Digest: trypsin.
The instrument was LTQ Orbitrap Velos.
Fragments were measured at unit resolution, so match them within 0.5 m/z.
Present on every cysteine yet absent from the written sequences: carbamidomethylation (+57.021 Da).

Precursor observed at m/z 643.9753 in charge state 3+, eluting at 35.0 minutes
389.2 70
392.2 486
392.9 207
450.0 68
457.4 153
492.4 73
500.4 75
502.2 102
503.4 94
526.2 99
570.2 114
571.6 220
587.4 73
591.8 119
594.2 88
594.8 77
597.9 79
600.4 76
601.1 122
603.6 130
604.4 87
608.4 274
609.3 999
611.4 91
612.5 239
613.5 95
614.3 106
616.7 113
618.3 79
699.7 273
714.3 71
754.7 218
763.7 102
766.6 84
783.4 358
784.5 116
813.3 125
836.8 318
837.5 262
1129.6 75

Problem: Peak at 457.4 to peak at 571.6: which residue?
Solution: The interval measures 114.2 and matches asparagine (N), residue mass 114.0.

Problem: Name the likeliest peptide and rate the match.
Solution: EKFQLPCEDPDNPGKR [0.99]

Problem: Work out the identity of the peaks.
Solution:
y7++	392.2
y7	783.4
y14++	836.8
y12++	699.7
y5	571.6
y4	457.4
y15+++	601.1
y7 13C	784.5
y13++	763.7
y10++	594.2
b9-H2O	1129.6
y8++	450.0

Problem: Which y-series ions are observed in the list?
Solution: y4, y5, y7, y8, y10, y12, y13, y14 and y15.